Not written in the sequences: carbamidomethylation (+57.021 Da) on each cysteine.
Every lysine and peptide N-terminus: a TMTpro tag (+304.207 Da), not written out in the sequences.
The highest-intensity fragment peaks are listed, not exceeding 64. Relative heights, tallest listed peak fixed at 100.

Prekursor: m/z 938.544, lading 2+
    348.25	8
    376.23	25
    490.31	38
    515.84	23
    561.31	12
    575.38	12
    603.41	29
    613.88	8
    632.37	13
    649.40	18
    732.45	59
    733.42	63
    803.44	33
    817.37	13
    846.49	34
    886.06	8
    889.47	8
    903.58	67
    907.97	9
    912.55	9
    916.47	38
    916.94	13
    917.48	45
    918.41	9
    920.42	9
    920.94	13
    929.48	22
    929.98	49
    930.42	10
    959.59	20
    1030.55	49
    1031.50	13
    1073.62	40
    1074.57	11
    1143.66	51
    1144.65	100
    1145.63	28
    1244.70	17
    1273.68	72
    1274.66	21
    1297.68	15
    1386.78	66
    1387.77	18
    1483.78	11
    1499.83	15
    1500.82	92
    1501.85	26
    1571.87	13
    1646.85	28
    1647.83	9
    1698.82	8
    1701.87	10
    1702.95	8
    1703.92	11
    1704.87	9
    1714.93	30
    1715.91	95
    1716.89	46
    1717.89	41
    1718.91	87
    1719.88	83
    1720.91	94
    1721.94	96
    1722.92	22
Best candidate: ANLEANLITAALTTR (very strong, 99%)
Monoisotopic mass: 1875.0750 Da; Cleavages seen: 12 of 14; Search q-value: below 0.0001; Protein: 3-oxoacyl-[acyl-carrier protein] reductase (KY5_0201, A0A291Q0H6); Protein positions: 102-116; Observed mass: 1875.073 Da; Stretches of unproven order: A11-L12
Ion assignments:
1144.65	y11
1500.82	y14
1273.68	y12
1386.78	y13
733.42	y7
732.45	b4
1143.66	b8
929.98	prec-H2O²⁺
1030.55	b7
917.48	b6
1073.62	y10
490.31	y4 or b2
846.49	y8
803.44	b5
603.41	b3
1145.63	y11 13C
1501.85	y14 13C
376.23	b1
1274.66	y12 13C
959.59	y9
1387.77	y13 13C
1244.70	b9
1297.68	b10-H2O
1499.83	b12
1031.50	b7 13C
632.37	y6
575.38	a3
561.31	y5
1483.78	y14-NH3
1074.57	y10 13C
1701.87	b14
918.41	b6 13C
889.47	a6
348.25	a1
1702.95	b14 13C
613.88	b9-H2O²⁺

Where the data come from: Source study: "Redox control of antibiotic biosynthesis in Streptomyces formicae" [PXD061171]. The specimen is from Streptomyces formicae. Sample details: material: whole-cell biomass; medium: SFM agar; time: 5 days growth. The proteins had been digested by trypsin. The measurements used Orbitrap Eclipse as the mass spectrometer and CID for fragmentation. Fragment m/z values are accurate only to about 0.5.